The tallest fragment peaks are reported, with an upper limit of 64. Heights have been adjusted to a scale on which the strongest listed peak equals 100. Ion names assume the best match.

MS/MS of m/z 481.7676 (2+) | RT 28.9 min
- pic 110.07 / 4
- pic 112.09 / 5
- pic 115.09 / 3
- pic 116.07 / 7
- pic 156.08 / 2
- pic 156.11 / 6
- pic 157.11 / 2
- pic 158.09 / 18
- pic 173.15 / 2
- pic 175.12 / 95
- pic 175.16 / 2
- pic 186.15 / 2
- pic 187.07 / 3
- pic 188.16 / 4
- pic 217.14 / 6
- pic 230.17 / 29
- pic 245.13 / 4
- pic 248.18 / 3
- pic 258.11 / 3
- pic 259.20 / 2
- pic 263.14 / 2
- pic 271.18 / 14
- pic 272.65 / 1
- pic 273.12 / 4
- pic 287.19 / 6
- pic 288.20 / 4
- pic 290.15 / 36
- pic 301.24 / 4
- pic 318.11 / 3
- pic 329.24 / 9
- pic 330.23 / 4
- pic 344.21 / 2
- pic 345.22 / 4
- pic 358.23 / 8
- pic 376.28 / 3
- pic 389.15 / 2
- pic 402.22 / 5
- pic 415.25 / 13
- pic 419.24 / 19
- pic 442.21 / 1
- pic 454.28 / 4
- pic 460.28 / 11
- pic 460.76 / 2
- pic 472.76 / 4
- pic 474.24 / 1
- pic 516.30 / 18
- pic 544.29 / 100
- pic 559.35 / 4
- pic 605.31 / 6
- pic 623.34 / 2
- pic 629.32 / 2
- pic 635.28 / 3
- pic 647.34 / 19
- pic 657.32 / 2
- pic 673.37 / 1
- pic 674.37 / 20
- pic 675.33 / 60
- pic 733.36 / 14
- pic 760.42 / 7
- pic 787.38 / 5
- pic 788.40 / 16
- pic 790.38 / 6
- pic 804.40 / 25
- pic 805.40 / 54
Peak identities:
- 175.12: y1+
- 288.20: y2+
- 419.24: y3+
- 605.31: y5+
- 287.19: b1+
- 358.23: b2+
- 415.25: b3+
- 544.29: b4+
- 675.33: b5+
- 157.11: y1-H2O+
- 158.09: y1-NH3+
- 271.18: y2-NH3+
- 402.22: y3-NH3+
- 657.32: b5-H2O+
- 259.20: a1+
- 330.23: a2+
- 516.30: a4+
- 647.34: a5+
- 472.76: prec-H2O++
- 187.07: int. GE
- 217.14: int. ML-CO
- 245.13: int. ML
- 258.11: int. AGE
- 318.11: int. GEM
- 389.15: int. AGEM
- 112.09: imm(R-NH3)
- 230.17: intact tag
Call: [TMT6plex]-GAGEMLR [0.99]
Modifications: a TMT 6/10/11-plex tag on the N-terminus
Formula: C37[13C]4H72N11[15N]O12S
Bonds covered: 6 of 6
Observed mass: 961.521 Da

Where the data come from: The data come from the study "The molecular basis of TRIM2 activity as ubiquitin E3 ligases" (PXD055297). The study's record names Homo sapiens and Mus musculus. The sample: method: TMT isobaric labelling, high pH reversed-phase fractionation, nanoLC-MS/MS DDA; fraction: fraction 7. The enzyme used for digestion was trypsin. Note that fragmentation was by HCD.